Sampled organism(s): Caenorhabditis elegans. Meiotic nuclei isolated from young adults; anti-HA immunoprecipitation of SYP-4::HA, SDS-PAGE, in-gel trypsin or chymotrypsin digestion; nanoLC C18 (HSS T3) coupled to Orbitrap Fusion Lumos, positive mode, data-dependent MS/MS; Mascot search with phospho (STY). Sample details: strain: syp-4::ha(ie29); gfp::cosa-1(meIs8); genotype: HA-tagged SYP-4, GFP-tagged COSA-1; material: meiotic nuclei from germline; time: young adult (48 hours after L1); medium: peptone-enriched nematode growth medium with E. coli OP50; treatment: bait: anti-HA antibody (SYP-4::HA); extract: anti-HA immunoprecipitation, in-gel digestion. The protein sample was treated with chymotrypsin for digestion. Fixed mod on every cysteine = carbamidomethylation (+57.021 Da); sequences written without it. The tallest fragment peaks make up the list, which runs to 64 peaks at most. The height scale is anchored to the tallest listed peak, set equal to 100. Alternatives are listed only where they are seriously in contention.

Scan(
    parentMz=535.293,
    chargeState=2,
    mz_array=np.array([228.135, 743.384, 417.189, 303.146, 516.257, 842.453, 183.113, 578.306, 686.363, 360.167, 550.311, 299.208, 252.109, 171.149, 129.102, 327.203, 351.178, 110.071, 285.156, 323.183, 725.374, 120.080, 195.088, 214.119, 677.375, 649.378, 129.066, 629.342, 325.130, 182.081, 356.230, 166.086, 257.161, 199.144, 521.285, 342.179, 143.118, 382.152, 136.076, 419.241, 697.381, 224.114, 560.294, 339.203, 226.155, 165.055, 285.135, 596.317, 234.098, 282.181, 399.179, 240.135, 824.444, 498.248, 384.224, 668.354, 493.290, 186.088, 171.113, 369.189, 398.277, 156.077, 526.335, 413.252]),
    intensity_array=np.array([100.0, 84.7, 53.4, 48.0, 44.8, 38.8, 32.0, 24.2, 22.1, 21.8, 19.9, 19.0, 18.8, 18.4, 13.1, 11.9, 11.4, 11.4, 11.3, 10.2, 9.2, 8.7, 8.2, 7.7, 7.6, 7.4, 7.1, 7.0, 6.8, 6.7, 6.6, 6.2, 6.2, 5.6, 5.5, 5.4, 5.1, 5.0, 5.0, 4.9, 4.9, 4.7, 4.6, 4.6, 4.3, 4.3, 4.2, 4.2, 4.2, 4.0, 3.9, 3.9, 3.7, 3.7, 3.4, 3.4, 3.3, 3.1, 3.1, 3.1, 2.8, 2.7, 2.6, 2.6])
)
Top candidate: GAVVGGIVGGHF, very strong, 99%
PTMs: none
Calculated monoisotopic mass: 1068.5716 Da
Share of listed intensity explained: 70%
Cleavages seen: 10 of 11
From protein: Uncharacterized protein C13G5.2 (C13G5.2, P34327)
Species: Caenorhabditis elegans
Neutral mass: 1068.571 Da
Residues whose order the peaks leave open: G1-A2
Peak assignments: 228.135 b3, 743.384 y8, 417.189 y4, 303.146 y2, 516.257 y5, 842.453 y9, 686.363 y7, 360.167 y3, 299.208 a4, 252.109 internal GGH, 171.149 internal VV-28, 327.203 b4, 351.178 internal VGGH, 110.071 imm. H, 120.080 imm. F, 195.088 internal GH, 214.119 internal VGG, 129.066 b2, 629.342 y6, 356.230 a5, 166.086 y1, 199.144 internal VV, 143.118 internal AV-28, 285.135 y2-18, 399.179 y4-18, 384.224 b5, 171.113 internal AV